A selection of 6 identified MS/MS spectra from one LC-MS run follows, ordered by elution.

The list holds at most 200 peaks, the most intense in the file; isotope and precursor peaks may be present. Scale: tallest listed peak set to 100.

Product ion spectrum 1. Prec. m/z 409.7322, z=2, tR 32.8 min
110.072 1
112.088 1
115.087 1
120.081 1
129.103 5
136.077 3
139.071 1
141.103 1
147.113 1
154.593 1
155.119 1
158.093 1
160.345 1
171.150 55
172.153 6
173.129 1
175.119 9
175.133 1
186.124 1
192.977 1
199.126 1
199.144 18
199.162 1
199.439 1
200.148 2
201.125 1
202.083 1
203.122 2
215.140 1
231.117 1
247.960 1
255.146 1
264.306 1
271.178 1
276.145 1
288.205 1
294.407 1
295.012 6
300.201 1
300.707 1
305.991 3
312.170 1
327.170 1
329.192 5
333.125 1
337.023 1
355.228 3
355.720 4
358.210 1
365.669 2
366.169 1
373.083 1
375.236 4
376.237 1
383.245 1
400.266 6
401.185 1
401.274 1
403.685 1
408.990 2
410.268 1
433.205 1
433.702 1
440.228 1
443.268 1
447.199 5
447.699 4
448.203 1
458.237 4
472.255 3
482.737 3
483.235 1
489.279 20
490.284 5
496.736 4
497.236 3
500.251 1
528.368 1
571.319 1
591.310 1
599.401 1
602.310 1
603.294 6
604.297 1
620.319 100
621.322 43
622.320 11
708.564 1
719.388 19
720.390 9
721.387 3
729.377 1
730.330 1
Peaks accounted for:
immonium R-NH3 112.088
y1-NH3 158.093
a2 171.150
a2 M+1 172.153
internal-SL-CO 173.129
y1 175.119
b2 199.144
b2 M+1 200.148
internal-SL 201.125
internal-NS 202.083
internal-VM-CO 203.122
internal-VM 231.117
y2-NH3 271.178
y2 288.205
internal-MNS 333.125
y3-NH3 358.210
y3 375.236
y3 M+1 376.237
y4-NH3 472.255
y4 489.279
y4 M+1 490.284
y5-H2O 602.310
y5-NH3 603.294
y5-NH3 M+1 604.297
y5 620.319
y5 M+1 621.322
y5 M+2 622.320
y6 719.388
y6 M+1 720.390
y6 M+2 721.387
Best candidate: VVMNSLR (high)
Modified residues: none
Precursor error: +2.2 ppm

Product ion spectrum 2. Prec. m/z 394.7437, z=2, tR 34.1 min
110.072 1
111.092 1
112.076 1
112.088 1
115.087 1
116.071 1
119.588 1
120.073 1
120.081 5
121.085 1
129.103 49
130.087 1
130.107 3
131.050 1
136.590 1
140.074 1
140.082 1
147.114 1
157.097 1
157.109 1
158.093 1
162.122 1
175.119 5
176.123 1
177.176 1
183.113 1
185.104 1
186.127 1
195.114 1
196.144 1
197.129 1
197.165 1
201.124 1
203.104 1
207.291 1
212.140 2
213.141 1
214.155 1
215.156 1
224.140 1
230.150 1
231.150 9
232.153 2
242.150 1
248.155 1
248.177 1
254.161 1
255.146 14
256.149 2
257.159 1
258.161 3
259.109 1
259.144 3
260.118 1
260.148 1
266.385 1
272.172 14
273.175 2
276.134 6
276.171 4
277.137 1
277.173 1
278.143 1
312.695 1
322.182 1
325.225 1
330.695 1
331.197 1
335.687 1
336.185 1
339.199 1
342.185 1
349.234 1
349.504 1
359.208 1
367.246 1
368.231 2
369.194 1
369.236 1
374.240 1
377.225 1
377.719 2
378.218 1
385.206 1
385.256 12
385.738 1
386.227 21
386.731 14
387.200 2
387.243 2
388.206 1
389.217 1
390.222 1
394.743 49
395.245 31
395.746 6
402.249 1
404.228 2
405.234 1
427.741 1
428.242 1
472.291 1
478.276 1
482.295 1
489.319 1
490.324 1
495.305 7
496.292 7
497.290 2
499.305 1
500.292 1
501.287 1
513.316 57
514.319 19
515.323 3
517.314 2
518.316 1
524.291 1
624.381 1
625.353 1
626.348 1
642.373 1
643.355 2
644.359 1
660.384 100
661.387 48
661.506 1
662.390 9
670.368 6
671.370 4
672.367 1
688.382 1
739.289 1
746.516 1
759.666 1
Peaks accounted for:
immonium R-NH3 112.088
immonium F 120.081
immonium F M+1 121.085
y1-H2O 157.109
y1-NH3 158.093
y1 175.119
y1 M+1 176.123
internal-QI-CO 214.155
internal-QI 242.150
a2 248.177
y2-H2O 254.161
y2-NH3 255.146
y2-NH3 M+1 256.149
y4++ 257.159
b2-H2O 258.161
b2-NH3 259.144
b2-NH3 M+1 260.148
y2 272.172
y2 M+1 273.175
internal-FQ 276.134
b2 276.171
internal-FQ M+1 277.137
b2 M+1 277.173
internal-FQ M+2 278.143
y5-NH3++ 322.182
y5++ 330.695
y5++ M+1 331.197
y3-H2O 367.246
y3-NH3 368.231
y3-NH3 M+1 369.236
y3 385.256
parent-H2O++ 385.738
parent-NH3++ 386.227
parent-NH3++ M+1 386.731
b3-NH3 387.200
b3-NH3 M+1 388.206
internal-FQI 389.217
internal-FQI M+1 390.222
parent++ 394.743
parent++ M+1 395.245
parent++ M+2 395.746
b3 404.228
b3 M+1 405.234
a4 489.319
a4 M+1 490.324
y4-H2O 495.305
y4-NH3 496.292
b4-H2O 499.305
b4-NH3 500.292
y4 513.316
y4 M+1 514.319
y4 M+2 515.323
b4 517.314
b4 M+1 518.316
y5-NH3 643.355
y5-NH3 M+1 644.359
y5 660.384
y5 M+1 661.387
y5 M+2 662.390
Best candidate: KFQIPR (high)
Modified residues: none
Precursor error: +3.0 ppm

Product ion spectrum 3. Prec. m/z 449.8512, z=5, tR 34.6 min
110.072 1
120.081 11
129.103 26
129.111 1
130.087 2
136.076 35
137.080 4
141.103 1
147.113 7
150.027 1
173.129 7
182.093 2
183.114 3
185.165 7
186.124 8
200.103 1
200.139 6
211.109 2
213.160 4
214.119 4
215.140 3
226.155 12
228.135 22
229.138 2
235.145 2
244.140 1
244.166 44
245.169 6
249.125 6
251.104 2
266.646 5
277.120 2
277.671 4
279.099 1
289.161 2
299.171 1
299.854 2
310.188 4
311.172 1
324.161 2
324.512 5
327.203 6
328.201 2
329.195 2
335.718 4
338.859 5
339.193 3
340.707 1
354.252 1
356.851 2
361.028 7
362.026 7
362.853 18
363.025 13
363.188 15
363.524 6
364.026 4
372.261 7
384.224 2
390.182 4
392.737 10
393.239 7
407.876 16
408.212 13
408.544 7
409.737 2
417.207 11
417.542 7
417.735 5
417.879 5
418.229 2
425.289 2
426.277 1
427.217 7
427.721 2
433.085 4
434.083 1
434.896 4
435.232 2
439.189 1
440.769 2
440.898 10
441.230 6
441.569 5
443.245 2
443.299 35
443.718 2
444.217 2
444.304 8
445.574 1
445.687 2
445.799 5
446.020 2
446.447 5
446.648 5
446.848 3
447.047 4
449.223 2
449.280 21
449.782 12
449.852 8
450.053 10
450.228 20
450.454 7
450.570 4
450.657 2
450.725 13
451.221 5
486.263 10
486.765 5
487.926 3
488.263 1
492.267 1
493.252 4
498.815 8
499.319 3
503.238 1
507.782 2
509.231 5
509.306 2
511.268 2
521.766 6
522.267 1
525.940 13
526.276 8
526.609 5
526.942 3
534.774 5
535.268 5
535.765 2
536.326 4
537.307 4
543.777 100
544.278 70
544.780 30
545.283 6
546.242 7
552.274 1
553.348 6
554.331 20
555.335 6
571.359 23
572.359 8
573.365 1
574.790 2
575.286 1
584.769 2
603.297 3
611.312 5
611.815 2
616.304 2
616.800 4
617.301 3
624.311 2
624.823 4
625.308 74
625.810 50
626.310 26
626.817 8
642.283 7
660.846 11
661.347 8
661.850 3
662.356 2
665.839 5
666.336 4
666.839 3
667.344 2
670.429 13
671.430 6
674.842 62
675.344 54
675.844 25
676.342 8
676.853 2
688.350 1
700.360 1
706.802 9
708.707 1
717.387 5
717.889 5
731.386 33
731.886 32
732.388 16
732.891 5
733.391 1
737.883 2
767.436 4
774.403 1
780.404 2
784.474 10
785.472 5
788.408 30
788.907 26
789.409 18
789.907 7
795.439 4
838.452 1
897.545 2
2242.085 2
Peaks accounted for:
immonium H 110.072
immonium F 120.081
y1-H2O 129.103
y1-NH3 130.087
immonium Y 136.076
immonium Y M+1 137.080
y1 147.113
a2 173.129
b2-H2O 183.114
internal-VL-CO 185.165
internal-QA 200.103
internal-AK 200.139
internal-VL 213.160
b4-NH3++ 214.119
y2-H2O 226.155
internal-LN 228.135
internal-LN M+1 229.138
internal-RS 244.140
y2 244.166
y2 M+1 245.169
internal-DY-CO 251.104
y5-NH3++ 277.671
internal-DY 279.099
internal-VQA 299.171
y8+++ 299.854
b8+++ 324.512
y6-NH3++ 327.203
internal-QAK 328.201
y6++ 335.718
y3-H2O 354.252
b9+++ 362.853
b9+++ M+1 363.188
b9+++ M+2 363.524
y3 372.261
y7-NH3++ 384.224
y7++ 392.737
y7++ M+1 393.239
b10+++ 417.207
b10+++ M+1 417.542
b7++ 417.735
b10+++ M+2 417.879
y4-H2O 425.289
y8-NH3++ 440.769
y4 443.299
y4 M+1 444.304
parent-NH3^5 446.447
parent-NH3^5 M+1 446.648
parent-NH3^5 M+2 446.848
parent-NH3^5 M+3 447.047
parent^5 449.852
parent^5 M+1 450.053
b8++ 486.263
b8++ M+1 486.765
b12+++ 487.926
b12+++ M+1 488.263
y9++ 498.815
y9++ M+1 499.319
b13+++ 525.940
b13+++ M+1 526.276
b13+++ M+2 526.609
b13+++ M+3 526.942
b9-H2O++ 534.774
b9-NH3++ 535.268
b9-NH3++ M+1 535.765
b9++ 543.777
b9++ M+1 544.278
b9++ M+2 544.780
b9++ M+3 545.283
y5-NH3 554.331
y5-NH3 M+1 555.335
y5 571.359
y5 M+1 572.359
y5 M+2 573.365
b10-H2O++ 616.304
b10-NH3++ 616.800
b10-NH3++ M+1 617.301
b10++ 625.308
b10++ M+1 625.810
b10++ M+2 626.310
b10++ M+3 626.817
b11-H2O++ 665.839
b11-H2O++ M+1 666.336
b11-H2O++ M+2 666.839
b11-H2O++ M+3 667.344
y6 670.429
y6 M+1 671.430
b11++ 674.842
b11++ M+1 675.344
b11++ M+2 675.844
b11++ M+3 676.342
b12++ 731.386
b12++ M+1 731.886
b12++ M+2 732.388
b12++ M+3 732.891
y7-NH3 767.436
y7 784.474
y7 M+1 785.472
b13++ 788.408
b13++ M+1 788.907
b13++ M+2 789.409
b13++ M+3 789.907
Best candidate: TVRSSFRHDYVLNVQAKPK (high)
Modified residues: none
Precursor error: +3.1 ppm

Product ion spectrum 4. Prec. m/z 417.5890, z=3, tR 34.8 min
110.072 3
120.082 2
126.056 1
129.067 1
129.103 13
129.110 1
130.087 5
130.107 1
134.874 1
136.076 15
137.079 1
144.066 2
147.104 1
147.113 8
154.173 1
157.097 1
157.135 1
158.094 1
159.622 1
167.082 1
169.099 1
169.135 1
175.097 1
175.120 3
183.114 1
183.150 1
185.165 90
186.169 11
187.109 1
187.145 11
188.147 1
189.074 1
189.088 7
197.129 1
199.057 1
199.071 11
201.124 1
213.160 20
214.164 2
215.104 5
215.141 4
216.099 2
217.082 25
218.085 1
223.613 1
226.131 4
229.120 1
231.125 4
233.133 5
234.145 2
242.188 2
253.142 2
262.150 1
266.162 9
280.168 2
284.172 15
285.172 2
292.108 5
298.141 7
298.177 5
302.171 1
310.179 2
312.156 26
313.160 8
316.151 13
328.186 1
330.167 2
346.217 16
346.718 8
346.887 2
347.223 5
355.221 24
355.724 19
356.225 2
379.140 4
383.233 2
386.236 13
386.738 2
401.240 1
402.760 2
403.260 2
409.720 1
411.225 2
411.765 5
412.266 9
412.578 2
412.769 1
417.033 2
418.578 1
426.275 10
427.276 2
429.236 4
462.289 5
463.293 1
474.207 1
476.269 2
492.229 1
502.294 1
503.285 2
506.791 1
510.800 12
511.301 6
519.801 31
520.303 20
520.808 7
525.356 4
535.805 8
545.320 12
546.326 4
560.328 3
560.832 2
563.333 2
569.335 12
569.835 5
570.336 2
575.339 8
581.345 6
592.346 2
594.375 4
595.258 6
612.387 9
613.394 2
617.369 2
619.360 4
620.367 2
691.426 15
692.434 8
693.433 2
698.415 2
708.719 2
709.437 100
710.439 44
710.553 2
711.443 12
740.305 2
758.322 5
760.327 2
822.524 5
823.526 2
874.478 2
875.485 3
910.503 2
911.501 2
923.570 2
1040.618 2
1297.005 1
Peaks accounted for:
immonium H 110.072
y1-H2O 129.103
y1-NH3 130.087
y1-H2O M+1 130.107
y1 147.113
internal-SI-H2O 183.114
a2 185.165
a2 M+1 186.169
internal-VD-CO 187.109
internal-TL-CO 187.145
internal-TL-CO M+1 188.147
internal-DT-CO 189.088
internal-TL-H2O 197.129
internal-DT-H2O 199.071
internal-SI 201.124
b2 213.160
b2 M+1 214.164
internal-VD 215.104
internal-TL 215.141
internal-DT 217.082
internal-DT M+1 218.085
internal-IK 242.188
y2-H2O 266.162
y2 284.172
y2 M+1 285.172
internal-VDT-H2O 298.141
y5-NH3++ 298.177
b3-H2O 310.179
internal-DTL-H2O 312.156
internal-DTL-H2O M+1 313.160
internal-VDT 316.151
b3 328.186
internal-DTL 330.167
y6-H2O++ 346.217
y6-H2O++ M+1 346.718
y6-H2O++ M+2 347.223
y6++ 355.221
y6++ M+1 355.724
y6++ M+2 356.225
a4 401.240
y7-H2O++ 402.760
b4-H2O 411.225
y7++ 411.765
y3 412.266
internal-PSIK 426.275
internal-PSIK M+1 427.276
b4 429.236
y8++ 462.289
y9-H2O++ 510.800
y9-H2O++ M+1 511.301
y9++ 519.801
y9++ M+1 520.303
y9++ M+2 520.808
y4 525.356
y10-H2O++ 560.328
y10-H2O++ M+1 560.832
internal-PSIKH 563.333
y10++ 569.335
y10++ M+1 569.835
y10++ M+2 570.336
y5-H2O 594.375
y5 612.387
y5 M+1 613.394
y6-H2O 691.426
y6-H2O M+1 692.434
y6-H2O M+2 693.433
y6 709.437
y6 M+1 710.439
y6 M+2 711.443
y7 822.524
y7 M+1 823.526
y8 923.570
Best candidate: LVDTLPSIKHK (high)
Modified residues: none
Precursor error: +4.6 ppm

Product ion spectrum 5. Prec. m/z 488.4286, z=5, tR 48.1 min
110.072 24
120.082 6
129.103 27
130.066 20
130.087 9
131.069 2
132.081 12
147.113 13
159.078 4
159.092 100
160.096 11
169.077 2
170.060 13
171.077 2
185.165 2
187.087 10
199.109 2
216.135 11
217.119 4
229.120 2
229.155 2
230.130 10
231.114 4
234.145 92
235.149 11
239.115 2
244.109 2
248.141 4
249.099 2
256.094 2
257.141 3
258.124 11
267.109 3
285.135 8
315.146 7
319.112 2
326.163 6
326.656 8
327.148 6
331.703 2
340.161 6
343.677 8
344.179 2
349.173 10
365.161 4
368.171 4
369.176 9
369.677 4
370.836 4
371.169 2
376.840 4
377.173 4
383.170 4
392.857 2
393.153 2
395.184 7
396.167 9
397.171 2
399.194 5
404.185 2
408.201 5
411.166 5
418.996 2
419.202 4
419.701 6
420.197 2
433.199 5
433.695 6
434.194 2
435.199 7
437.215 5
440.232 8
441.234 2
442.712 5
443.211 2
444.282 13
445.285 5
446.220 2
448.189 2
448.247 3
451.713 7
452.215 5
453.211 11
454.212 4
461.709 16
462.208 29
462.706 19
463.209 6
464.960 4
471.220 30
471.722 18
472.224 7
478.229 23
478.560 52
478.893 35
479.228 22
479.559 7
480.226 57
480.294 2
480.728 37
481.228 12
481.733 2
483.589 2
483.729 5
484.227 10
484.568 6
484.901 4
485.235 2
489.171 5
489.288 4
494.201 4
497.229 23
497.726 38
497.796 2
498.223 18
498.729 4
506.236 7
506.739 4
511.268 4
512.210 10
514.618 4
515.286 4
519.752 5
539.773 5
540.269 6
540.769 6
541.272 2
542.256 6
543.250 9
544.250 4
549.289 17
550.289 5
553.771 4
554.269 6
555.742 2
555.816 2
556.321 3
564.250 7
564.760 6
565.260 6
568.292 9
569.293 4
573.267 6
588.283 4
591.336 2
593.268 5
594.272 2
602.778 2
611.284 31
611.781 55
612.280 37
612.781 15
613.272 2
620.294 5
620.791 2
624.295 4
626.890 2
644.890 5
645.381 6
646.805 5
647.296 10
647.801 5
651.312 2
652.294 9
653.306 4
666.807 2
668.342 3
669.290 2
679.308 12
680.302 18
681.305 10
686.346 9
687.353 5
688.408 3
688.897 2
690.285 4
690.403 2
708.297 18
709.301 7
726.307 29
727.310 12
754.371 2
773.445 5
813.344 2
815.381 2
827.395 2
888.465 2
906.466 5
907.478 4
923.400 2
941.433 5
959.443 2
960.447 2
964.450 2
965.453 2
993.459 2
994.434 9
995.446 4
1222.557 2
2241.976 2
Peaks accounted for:
immonium H 110.072
immonium F 120.082
y1-H2O 129.103
y1-NH3 130.087
y1 147.113
immonium W 159.092
immonium W M+1 160.096
y2-H2O 216.135
y2-NH3 217.119
internal-ID 229.120
internal-AW-CO 230.130
a2 231.114
y2 234.145
y2 M+1 235.149
internal-HT 239.115
internal-WG 244.109
internal-EH-H2O 249.099
internal-FH-CO 257.141
internal-AW 258.124
internal-EH 267.109
internal-FH 285.135
internal-WGA 315.146
y6++ 343.677
y6++ M+1 344.179
y3 349.173
a3 368.171
b3 396.167
b3 M+1 397.171
y7-H2O++ 399.194
y7++ 408.201
internal-GSEH 411.166
b6++ 433.695
b6++ M+1 434.194
y8-H2O++ 442.712
y8-H2O++ M+1 443.211
y4 448.247
y8++ 451.713
y8++ M+1 452.215
internal-HTVD 453.211
internal-HTVD M+1 454.212
b7++ 462.208
b7++ M+1 462.706
b7++ M+2 463.209
y9-H2O++ 471.220
y9-H2O++ M+1 471.722
y9-H2O++ M+2 472.224
y9++ 480.226
y9++ M+1 480.728
y9++ M+2 481.228
y9++ M+3 481.733
b8++ 497.726
b8++ M+1 498.223
b8++ M+2 498.729
y5 549.289
y5 M+1 550.289
b9++ 554.269
y10-NH3++ 564.760
y10-NH3++ M+1 565.260
y10++ 573.267
b10-H2O++ 602.778
b10++ 611.781
b10++ M+1 612.280
b10++ M+2 612.781
b11++ 647.296
b11++ M+1 647.801
y6-H2O 668.342
b5 680.302
b5 M+1 681.305
y6 686.346
y6 M+1 687.353
y7 815.381
b7 923.400
y9-H2O 941.433
y9 959.443
y9 M+1 960.447
b8 994.434
b8 M+1 995.446
b10 1222.557
Best candidate: [Gln->pyro-Glu]-QFHFHWGAIDAWGSEHTVDSK (high)
Modified residues: cyclisation to pyroglutamate on the N-terminus
Precursor error: +7.8 ppm

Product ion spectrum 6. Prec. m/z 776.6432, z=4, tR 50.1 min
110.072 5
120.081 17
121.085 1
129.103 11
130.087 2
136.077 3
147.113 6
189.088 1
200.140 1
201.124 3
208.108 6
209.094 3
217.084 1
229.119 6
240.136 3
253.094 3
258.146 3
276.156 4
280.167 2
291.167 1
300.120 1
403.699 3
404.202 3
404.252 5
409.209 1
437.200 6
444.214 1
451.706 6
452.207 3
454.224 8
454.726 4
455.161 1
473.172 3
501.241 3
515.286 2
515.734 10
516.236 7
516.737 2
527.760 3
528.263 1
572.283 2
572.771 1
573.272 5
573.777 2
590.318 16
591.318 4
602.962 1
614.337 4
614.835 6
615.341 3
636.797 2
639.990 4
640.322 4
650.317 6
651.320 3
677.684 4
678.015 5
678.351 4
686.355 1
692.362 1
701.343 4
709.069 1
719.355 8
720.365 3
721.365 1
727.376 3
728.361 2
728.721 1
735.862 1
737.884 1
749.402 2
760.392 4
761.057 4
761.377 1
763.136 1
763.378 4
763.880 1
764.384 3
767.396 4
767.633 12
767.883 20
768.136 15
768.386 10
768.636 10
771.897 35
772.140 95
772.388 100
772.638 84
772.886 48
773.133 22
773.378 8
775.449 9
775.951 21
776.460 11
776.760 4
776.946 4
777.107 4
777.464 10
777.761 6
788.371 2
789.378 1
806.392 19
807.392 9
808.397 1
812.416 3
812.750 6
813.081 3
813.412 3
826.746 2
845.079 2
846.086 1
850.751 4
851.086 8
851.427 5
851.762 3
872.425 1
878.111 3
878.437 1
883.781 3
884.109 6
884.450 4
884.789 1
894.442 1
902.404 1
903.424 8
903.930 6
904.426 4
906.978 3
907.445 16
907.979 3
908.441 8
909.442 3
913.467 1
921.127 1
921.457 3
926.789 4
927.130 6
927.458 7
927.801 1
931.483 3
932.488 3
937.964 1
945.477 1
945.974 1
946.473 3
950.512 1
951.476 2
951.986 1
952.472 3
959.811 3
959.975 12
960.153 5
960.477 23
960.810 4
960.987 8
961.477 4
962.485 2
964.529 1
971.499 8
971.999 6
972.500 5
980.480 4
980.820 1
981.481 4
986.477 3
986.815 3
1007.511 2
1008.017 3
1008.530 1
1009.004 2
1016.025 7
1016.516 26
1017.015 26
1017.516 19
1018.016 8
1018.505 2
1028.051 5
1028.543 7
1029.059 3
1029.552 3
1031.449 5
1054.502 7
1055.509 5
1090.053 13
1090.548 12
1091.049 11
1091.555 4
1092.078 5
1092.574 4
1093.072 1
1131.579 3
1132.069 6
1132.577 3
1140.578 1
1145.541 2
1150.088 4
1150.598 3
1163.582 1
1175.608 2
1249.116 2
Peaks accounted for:
immonium H 110.072
immonium F 120.081
immonium F M+1 121.085
y1-H2O 129.103
y1-NH3 130.087
y1 147.113
internal-TS 189.088
internal-VE-CO 201.124
b2-H2O 208.108
b2-NH3 209.094
internal-SE 217.084
internal-VE 229.119
internal-DH 253.094
y2-H2O 258.146
y2 276.156
y7++ 403.699
y7++ M+1 404.202
y3 404.252
b4-NH3 437.200
b8-H2O++ 451.706
b8-H2O++ M+1 452.207
b4 454.224
y4-H2O 515.286
b9-H2O++ 515.734
b9-H2O++ M+1 516.236
b9-H2O++ M+2 516.737
y9++ 527.760
y9++ M+1 528.263
b10-H2O++ 572.283
b10-NH3++ 572.771
b10-NH3++ M+1 573.272
b10-NH3++ M+2 573.777
y5 590.318
y5 M+1 591.318
b11-H2O++ 636.797
b6-H2O 650.317
b6-H2O M+1 651.320
y6-H2O 701.343
y6 719.355
parent-H2O++++ 771.897
parent-NH3++++ 772.140
parent-NH3++++ M+1 772.388
parent-NH3++++ M+2 772.638
parent-NH3++++ M+3 772.886
b7-NH3 788.371
b7-NH3 M+1 789.378
y7 806.392
y7 M+1 807.392
y7 M+2 808.397
y20+++ 812.416
y20+++ M+1 812.750
y20+++ M+2 813.081
y20+++ M+3 813.412
y21+++ 850.751
y21+++ M+1 851.086
y21+++ M+2 851.427
y21+++ M+3 851.762
y22+++ 883.781
y22+++ M+1 884.109
y22+++ M+2 884.450
y22+++ M+3 884.789
b8-H2O 902.404
b15-NH3++ 903.424
b15-NH3++ M+1 903.930
b15-NH3++ M+2 904.426
y15++ 906.978
y8 907.445
y8 M+1 908.441
y8 M+2 909.442
y23+++ 926.789
y23+++ M+1 927.130
y23+++ M+2 927.458
y23+++ M+3 927.801
y24+++ 959.811
b16-NH3++ 959.975
y24+++ M+1 960.153
b16-NH3++ M+1 960.477
b16-NH3++ M+2 960.987
y16++ 971.499
y16++ M+1 971.999
y16++ M+2 972.500
b17-H2O++ 1016.025
b17-NH3++ 1016.516
b17-NH3++ M+1 1017.015
b17-NH3++ M+2 1017.516
b17-NH3++ M+3 1018.016
y17++ 1028.051
y17++ M+1 1028.543
b9-NH3 1031.449
y9 1054.502
y9 M+1 1055.509
b18-NH3++ 1090.053
b18-NH3++ M+1 1090.548
b18-NH3++ M+2 1091.049
b18-NH3++ M+3 1091.555
y18++ 1092.078
y18++ M+1 1092.574
y18++ M+2 1093.072
b19-NH3++ 1140.578
Best candidate: QPVEVDHDQLEQFRTLLFTSEGEKEK at M+1 (fairly high)
Modified residues: none

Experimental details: Taxon: Homo sapiens. Digestion of the proteins employed trypsin. The fragmentation method was HCD.